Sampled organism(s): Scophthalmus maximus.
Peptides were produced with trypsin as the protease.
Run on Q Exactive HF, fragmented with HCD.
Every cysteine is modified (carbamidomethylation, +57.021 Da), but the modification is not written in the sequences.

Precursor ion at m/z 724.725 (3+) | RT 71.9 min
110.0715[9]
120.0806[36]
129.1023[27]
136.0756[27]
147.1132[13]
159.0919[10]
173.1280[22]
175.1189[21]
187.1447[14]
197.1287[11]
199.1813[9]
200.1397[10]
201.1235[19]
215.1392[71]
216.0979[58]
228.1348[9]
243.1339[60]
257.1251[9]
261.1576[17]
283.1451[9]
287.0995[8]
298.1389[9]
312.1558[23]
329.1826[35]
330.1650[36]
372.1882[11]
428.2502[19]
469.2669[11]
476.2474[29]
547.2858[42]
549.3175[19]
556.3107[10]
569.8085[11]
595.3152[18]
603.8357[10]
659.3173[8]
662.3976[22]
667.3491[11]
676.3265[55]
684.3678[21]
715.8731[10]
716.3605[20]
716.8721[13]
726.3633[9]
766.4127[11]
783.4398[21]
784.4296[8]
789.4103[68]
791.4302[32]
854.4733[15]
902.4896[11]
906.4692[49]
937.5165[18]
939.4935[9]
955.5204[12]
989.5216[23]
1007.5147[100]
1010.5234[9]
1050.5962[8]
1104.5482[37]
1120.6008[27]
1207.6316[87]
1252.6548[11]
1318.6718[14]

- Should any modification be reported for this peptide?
  Yes. On the peptide: deamidation on N11.

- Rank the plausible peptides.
  SQLVQQVATIN[Deamidated]SLLEASQNK 0.99

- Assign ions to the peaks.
  147.1132 = y1, 261.1576 = y2, 476.2474 = y4, 547.2858 = y5, 676.3265 = y6, 789.4103 = y7, 902.4896 = y8, 989.5216 = y9, 1104.5482 = y10, 1318.6718 = y12, 216.0979 = b2, 329.1826 = b3, 428.2502 = b4, 556.3107 = b5, 684.3678 = b6, 783.4398 = b7, 854.4733 = b8, 955.5204 = b9, 129.1023 = y1-18, 372.1882 = y3-17, 312.1558 = b3-17, 667.3491 = b6-17, 766.4127 = b7-17, 937.5165 = b9-18, 1050.5962 = b10-18, 1252.6548 = b12-18, 330.1650 = TIN[Deamidated] internal

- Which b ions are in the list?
  b2, b3, b4, b5, b6, b7, b8 and b9.

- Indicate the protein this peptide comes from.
  Putative ribosome-binding protein 1-like (SMAX5B_016845, A0A2U9CDR0), residues 664 to 683; number of other genes with the same peptide: 2.